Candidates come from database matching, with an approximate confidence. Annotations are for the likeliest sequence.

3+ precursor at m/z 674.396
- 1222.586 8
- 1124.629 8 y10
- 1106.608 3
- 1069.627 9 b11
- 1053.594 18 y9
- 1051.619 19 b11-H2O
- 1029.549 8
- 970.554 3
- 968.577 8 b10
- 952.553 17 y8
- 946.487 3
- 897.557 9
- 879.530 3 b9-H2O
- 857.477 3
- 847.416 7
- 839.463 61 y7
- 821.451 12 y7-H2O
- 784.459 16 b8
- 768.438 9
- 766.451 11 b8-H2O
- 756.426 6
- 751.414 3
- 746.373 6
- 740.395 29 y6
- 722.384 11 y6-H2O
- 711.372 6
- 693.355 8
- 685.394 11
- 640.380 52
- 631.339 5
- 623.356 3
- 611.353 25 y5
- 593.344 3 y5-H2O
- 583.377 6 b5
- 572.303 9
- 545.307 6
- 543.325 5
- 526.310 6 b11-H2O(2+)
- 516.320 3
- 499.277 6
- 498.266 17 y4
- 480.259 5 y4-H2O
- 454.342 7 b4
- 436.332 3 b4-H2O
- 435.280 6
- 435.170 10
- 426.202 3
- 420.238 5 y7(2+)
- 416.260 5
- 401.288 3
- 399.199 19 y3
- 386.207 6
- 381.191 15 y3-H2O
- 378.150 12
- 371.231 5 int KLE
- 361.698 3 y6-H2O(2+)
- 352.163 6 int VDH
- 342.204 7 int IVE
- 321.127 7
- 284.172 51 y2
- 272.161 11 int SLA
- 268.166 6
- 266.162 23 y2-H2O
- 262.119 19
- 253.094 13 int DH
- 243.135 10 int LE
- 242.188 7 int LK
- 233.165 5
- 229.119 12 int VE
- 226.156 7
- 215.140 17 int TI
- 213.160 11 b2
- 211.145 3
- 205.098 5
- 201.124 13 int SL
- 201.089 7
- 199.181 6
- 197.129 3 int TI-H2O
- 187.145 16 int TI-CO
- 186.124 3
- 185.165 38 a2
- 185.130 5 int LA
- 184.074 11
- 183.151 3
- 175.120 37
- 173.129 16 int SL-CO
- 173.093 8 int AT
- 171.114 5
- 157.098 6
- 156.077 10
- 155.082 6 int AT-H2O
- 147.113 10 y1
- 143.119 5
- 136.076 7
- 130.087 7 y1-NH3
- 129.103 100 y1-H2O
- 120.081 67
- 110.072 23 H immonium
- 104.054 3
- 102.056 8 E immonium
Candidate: VLKLEGGSLATIVEIVDHK, probability 99%
PTMs: none
Molecular formula: C91H157N23O28
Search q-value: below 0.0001
Protein: Ribosomal protein L14 (NCU00634, Q7SI18)
Location: 19-37
Species: Neurospora crassa
Neutral mass: 2020.166 Da
Residues whose order the peaks leave open: V1-L2, K3-L4, G6-S8

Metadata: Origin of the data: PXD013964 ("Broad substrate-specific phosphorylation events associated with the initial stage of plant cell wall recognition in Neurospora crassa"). Species of origin: Neurospora crassa. Recorded for this sample: strain: FGSC 2489; genotype: wild type; medium: Vogel's salts, pre-grown on 2% sucrose; treatment: D-xylose; dose: 2 mM; time: 2 minute. The peptides result from digestion with trypsin. Analysis was carried out on Q Exactive.